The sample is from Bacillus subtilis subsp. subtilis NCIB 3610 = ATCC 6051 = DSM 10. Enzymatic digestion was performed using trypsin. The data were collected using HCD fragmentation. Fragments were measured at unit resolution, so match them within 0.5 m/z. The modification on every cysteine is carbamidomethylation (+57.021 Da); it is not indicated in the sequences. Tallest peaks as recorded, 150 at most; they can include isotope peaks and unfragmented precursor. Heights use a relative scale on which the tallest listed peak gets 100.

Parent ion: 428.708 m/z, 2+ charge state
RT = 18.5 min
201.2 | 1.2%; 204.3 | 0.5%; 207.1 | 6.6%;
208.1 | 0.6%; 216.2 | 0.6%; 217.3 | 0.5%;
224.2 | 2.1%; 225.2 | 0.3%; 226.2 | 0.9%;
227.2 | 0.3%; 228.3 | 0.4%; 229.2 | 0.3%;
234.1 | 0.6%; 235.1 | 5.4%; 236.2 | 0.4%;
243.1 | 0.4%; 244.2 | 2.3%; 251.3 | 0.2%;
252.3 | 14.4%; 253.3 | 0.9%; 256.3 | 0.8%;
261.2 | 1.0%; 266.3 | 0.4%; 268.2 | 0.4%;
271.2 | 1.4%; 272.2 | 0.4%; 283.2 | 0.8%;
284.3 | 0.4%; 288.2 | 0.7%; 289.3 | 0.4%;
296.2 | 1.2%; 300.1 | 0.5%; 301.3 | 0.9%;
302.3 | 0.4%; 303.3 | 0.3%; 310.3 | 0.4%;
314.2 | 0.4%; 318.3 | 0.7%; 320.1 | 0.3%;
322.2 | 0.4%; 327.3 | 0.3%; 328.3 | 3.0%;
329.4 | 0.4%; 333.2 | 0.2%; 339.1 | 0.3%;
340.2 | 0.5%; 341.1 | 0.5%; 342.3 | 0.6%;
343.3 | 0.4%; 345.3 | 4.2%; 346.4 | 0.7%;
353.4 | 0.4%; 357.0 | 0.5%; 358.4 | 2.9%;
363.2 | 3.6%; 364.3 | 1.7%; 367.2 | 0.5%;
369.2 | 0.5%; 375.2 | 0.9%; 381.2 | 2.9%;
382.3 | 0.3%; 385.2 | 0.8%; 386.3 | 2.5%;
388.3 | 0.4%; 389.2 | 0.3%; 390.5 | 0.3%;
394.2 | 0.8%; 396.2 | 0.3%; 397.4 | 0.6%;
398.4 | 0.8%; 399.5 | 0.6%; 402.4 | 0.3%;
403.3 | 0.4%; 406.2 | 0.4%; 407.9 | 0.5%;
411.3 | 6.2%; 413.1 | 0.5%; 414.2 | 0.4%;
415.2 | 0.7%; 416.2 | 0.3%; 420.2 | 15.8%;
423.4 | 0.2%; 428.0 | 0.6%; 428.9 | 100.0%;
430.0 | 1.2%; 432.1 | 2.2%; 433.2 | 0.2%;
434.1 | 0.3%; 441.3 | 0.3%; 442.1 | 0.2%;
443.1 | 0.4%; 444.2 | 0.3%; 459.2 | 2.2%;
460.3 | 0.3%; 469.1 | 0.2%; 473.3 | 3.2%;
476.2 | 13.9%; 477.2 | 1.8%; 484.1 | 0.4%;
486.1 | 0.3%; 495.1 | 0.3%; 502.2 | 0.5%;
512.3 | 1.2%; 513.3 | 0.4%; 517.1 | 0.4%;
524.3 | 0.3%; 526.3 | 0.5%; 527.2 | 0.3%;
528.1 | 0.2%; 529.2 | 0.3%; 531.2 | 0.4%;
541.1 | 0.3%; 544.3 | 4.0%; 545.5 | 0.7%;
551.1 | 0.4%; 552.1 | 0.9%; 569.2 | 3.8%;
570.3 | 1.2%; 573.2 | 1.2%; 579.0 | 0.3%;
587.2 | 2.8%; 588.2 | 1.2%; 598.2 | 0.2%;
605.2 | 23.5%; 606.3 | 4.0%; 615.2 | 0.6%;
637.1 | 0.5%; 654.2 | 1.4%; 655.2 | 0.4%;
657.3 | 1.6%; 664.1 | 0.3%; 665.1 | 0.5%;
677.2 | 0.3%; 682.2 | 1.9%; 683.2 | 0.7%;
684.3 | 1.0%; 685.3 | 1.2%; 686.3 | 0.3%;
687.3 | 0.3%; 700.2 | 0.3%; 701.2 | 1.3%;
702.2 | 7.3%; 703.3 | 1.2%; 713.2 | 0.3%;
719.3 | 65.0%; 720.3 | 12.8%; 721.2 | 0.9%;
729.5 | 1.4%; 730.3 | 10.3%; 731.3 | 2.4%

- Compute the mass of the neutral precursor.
  The neutral mass is 855.401 Da, from (m/z − 1.00728) × 2.

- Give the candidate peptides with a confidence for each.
  HNEMGIR
Confidence: 99%
Also possible: -

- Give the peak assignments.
  a2	224.2
b2-17	235.1
b2	252.3
y2-17	271.2
y3-17	328.3
y3	345.3
b3-18	363.2
b3	381.2
b3 M+1	382.3
y4-17	459.2
y4-17 M+1	460.3
y4	476.2
y4 M+1	477.2
b5	569.2
b5 M+1	570.3
y5-18	587.2
y5-18 M+1	588.2
y5	605.2
y5 M+1	606.3
b6	682.2
b6 M+1	683.2
y6-17	702.2
y6-17 M+1	703.3
y6	719.3
y6 M+1	720.3